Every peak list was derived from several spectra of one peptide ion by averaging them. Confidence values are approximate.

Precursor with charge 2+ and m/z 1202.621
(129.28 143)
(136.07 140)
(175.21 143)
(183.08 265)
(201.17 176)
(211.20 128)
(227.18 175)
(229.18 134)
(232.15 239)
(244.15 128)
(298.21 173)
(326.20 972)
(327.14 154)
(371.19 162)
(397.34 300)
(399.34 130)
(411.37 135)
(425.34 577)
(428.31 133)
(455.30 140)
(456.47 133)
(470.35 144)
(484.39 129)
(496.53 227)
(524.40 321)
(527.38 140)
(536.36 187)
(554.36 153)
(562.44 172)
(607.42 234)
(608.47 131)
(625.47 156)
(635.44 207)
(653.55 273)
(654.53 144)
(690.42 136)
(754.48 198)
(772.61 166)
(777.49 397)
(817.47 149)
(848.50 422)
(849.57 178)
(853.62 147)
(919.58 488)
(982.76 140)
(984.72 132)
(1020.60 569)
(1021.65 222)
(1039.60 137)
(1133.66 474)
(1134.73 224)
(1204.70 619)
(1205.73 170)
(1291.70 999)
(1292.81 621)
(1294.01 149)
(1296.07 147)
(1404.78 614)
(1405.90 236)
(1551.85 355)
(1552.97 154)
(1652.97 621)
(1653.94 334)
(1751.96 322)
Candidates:
  EVPLDVVTFLSALTAASQSQDGR (99%)
Molecular formula: C104H170N28O37
Cleavages seen: 18 of 22
Order not fixed by the main ion series: E1-V2, L4-D5, S19-D21
What each peak is: 175.21 is y1 | 201.17 is a2 | 211.20 is b2-H2O | 229.18 is b2 | 232.15 is y2 | 298.21 is a3 | 326.20 is b3 | 411.37 is a4 | 536.36 is b5-H2O | 554.36 is b5 | 562.44 is y5 | 625.47 is a6 | 635.44 is b6-H2O | 653.55 is b6 | 654.53 is b6 13C | 690.42 is y6 | 777.49 is y7 | 848.50 is y8 | 849.57 is y8 13C | 853.62 is b8 | 919.58 is y9 | 982.76 is b9-H2O | 1020.60 is y10 | 1021.65 is y10 13C | 1133.66 is y11 | 1134.73 is y11 13C | 1204.70 is y12 | 1205.73 is y12 13C | 1291.70 is y13 | 1292.81 is y13 13C | 1404.78 is y14 | 1405.90 is y14 13C | 1551.85 is y15 | 1552.97 is y15 13C | 1652.97 is y16 | 1653.94 is y16 13C | 1751.96 is y17

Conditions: Sampled organism(s): Zea mays. Spectra were acquired by HCD fragmentation. Fragments were measured at unit resolution, so match them within 0.5 m/z.